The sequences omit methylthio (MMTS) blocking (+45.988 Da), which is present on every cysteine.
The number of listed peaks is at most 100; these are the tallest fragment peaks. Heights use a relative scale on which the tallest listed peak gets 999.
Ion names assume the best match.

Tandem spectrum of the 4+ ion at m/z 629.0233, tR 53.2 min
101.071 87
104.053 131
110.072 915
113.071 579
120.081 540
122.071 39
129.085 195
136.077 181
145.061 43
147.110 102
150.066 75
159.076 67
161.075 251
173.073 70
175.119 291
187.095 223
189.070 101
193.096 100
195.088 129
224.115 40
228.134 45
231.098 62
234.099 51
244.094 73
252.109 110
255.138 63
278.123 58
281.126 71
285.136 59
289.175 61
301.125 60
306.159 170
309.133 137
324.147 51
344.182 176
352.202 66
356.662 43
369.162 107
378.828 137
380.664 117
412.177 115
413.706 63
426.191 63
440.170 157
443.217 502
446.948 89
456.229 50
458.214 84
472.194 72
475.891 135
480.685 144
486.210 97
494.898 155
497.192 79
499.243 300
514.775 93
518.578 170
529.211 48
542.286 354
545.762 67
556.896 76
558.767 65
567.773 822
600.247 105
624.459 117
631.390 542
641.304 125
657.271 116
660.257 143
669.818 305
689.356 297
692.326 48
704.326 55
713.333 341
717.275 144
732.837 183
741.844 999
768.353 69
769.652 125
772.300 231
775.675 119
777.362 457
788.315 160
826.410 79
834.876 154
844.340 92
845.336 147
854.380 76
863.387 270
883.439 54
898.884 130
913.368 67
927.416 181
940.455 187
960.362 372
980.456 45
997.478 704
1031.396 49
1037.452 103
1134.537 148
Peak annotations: [(175.119, "y1"), (306.159, "y2"), (443.217, "y3"), (542.286, "y4"), (689.356, "y5"), (826.410, "y6"), (413.706, "y6²⁺"), (883.439, "y7"), (940.455, "y8"), (997.478, "y9"), (499.243, "y9²⁺"), (1134.537, "y10"), (567.773, "y10²⁺"), (641.304, "y11²⁺"), (669.818, "y12²⁺"), (713.333, "y13²⁺"), (475.891, "y13³⁺"), (741.844, "y14²⁺"), (494.898, "y14³⁺"), (777.362, "y15²⁺"), (518.578, "y15³⁺"), (834.876, "y16²⁺"), (863.387, "y17²⁺"), (927.416, "y19²⁺"), (1037.452, "y21²⁺"), (775.675, "y24³⁺"), (189.070, "b2"), (440.170, "b5"), (497.192, "b6"), (660.257, "b7"), (717.275, "b8"), (788.315, "b9"), (845.336, "b10"), (960.362, "b11"), (480.685, "b11²⁺"), (1031.396, "b12"), (844.340, "b20²⁺"), (426.191, "y3-NH3"), (980.456, "y9-NH3"), (704.326, "y13-H2O²⁺"), (732.837, "y14-H2O²⁺"), (768.353, "y15-H2O²⁺"), (854.380, "y17-H2O²⁺"), (161.075, "a2"), (412.177, "a5"), (145.061, "internal-GS"), (195.088, "internal-GH"), (244.094, "internal-AGD"), (252.109, "internal-GGH"), (285.136, "internal-FH"), (104.053, "imm(M)"), (110.072, "imm(H)"), (120.081, "imm(F)"), (136.077, "imm(Y)")]
Leading candidate: GMGGHGYGAGDAGSGFHGGGHFVHMR
Confidence in the match: near certain, 99%
Close rivals: none
Modified residues: none | Molecular formula: C107H149N37O31S2 | Precursor mass error: -0.8 ppm | Share of listed intensity explained: 70% | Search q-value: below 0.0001

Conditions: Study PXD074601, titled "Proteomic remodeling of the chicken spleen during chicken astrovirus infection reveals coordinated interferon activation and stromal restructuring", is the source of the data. Taxon: Gallus gallus. Sample details: strain: specific-pathogen-free White Leghorn; material: spleen; time: 4 days post-infection. Proteins were digested with trypsin. Data acquired on Q Exactive.